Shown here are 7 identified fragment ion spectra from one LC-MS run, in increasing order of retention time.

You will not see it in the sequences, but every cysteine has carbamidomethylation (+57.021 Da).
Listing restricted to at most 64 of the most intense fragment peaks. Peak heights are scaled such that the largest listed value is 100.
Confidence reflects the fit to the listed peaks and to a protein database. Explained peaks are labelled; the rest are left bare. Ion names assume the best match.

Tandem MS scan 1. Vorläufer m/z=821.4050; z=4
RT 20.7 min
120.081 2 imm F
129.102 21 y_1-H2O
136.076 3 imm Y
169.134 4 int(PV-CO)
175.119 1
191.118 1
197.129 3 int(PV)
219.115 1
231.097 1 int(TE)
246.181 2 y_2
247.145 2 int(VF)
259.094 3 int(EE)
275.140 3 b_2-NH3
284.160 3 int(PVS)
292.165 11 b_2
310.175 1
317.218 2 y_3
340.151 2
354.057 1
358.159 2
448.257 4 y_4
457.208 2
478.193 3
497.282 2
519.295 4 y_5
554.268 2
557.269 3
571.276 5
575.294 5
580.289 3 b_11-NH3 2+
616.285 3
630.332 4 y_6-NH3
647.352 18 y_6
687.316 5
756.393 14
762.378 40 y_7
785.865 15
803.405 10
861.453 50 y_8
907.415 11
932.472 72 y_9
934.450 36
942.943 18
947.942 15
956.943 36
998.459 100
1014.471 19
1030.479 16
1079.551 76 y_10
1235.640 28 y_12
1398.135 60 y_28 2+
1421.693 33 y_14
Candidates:
1. YKPVSGTEGKEEGEGKGQGEGVFAVDQAMAVK (confidence 90%)

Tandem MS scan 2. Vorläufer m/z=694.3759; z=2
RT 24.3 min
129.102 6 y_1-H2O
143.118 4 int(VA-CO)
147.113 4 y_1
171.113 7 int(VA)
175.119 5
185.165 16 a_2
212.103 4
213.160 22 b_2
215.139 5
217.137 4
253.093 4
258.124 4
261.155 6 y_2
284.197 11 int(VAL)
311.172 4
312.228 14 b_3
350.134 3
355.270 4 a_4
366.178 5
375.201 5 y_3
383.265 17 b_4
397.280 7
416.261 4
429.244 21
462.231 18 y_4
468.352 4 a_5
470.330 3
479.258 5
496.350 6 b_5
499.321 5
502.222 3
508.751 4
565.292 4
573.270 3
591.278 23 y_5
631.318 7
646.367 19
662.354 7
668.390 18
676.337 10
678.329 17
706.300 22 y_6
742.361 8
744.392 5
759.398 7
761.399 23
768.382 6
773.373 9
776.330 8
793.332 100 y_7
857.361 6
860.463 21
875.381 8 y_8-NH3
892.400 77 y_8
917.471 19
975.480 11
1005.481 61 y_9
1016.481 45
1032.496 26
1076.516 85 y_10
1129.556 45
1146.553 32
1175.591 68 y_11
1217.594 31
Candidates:
1. LVVALVSDESNNK (confidence 99%)

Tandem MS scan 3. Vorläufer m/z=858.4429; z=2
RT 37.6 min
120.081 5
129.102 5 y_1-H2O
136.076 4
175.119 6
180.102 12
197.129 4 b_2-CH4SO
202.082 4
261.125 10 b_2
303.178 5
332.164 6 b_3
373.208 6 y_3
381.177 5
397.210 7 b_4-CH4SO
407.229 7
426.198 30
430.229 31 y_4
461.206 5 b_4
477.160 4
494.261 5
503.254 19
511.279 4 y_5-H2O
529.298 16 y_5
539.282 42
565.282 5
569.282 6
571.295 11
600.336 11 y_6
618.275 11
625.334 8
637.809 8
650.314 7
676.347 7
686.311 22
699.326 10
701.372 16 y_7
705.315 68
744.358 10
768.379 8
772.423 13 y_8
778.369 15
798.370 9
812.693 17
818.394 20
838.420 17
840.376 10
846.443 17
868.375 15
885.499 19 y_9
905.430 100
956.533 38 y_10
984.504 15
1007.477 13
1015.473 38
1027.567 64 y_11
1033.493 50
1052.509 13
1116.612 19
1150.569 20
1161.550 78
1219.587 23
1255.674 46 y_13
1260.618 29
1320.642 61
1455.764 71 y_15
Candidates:
1. LM(ox)AEEVAALATAVGPEK (confidence 99%)

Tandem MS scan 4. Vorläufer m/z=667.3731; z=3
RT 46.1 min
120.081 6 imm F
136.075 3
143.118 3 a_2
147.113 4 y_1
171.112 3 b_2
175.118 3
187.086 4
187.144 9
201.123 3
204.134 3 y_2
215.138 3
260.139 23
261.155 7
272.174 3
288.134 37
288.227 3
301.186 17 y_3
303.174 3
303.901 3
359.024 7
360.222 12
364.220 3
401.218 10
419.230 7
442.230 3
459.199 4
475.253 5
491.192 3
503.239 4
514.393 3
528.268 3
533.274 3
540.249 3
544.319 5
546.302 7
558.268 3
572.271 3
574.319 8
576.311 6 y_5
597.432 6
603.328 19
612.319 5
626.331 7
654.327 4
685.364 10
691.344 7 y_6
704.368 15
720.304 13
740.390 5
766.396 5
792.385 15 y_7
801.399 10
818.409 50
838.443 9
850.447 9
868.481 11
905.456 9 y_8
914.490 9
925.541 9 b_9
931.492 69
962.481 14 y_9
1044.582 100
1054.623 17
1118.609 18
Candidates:
1. VAPTDKLSILGLTDFQPGK (confidence 90%)

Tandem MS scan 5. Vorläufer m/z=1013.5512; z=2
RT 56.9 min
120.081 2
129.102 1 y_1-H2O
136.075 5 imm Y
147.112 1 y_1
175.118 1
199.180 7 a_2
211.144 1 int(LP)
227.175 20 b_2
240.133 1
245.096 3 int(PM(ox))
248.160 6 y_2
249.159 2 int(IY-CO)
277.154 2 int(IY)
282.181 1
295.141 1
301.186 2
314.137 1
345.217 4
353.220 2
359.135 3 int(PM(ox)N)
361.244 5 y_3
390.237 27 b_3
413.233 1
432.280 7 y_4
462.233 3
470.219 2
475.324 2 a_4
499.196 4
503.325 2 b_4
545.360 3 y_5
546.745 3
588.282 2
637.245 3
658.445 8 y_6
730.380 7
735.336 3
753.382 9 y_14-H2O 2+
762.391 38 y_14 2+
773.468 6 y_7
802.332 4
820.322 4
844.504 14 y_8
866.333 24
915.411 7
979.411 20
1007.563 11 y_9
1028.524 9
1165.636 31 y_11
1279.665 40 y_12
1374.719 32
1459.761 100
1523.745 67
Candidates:
1. LIYLPM(ox)NGTYADLLALTK (confidence 99%)

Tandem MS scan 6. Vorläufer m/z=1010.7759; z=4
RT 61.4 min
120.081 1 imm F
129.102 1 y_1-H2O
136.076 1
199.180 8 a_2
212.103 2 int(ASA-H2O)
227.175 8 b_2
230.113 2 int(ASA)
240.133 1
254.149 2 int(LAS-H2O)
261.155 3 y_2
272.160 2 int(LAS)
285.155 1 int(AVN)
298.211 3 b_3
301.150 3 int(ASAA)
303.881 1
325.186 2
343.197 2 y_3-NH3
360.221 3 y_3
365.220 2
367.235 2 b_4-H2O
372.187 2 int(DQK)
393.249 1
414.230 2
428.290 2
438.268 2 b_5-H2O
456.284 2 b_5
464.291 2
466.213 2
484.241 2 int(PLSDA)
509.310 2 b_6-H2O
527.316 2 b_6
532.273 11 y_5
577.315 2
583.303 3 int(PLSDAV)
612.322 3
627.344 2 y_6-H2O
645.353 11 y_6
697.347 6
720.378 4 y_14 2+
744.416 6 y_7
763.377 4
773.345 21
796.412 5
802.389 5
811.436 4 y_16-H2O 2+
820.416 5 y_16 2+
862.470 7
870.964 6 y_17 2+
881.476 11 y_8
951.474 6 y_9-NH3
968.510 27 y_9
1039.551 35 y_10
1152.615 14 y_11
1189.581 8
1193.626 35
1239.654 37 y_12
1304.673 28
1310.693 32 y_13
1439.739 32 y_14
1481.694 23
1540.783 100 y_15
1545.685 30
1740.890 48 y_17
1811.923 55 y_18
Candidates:
1. LLASAAFDSSVDQKPLSDAVNVATVTEASLASHVIGDVNK (confidence 90%)

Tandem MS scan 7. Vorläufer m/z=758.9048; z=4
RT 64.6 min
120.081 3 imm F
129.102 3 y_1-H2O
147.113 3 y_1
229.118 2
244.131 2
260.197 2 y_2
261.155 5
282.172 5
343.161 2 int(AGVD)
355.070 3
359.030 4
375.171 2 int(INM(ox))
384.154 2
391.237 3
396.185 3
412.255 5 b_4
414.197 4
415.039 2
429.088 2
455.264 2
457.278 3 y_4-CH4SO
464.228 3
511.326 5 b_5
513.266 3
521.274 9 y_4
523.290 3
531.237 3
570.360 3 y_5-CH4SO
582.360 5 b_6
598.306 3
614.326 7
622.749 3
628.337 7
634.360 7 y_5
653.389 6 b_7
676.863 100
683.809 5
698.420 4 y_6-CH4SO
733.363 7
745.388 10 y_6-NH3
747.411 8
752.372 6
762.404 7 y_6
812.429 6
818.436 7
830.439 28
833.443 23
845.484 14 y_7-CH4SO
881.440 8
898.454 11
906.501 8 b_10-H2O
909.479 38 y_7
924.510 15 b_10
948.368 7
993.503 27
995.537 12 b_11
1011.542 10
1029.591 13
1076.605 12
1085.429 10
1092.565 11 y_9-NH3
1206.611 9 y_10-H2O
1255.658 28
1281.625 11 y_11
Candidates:
1. VAQLVAAGVDAIILDSSQGDSLFQINM(ox)IK (confidence 90%)

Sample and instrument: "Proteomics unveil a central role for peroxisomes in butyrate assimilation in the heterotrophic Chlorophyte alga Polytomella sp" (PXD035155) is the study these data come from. The sample was prepared from Polytomella sp. SAG 198.80. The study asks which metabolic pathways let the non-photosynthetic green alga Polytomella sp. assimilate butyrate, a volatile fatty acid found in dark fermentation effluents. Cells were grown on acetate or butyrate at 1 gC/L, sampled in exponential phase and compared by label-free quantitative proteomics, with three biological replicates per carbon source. Sample details: strain: SAG 198.80; material: cells; medium: HBP medium with butyrate (1 gC/L); time: exponential growth phase. Proteolysis: trypsin. The instrument in this experiment was Q Exactive HF.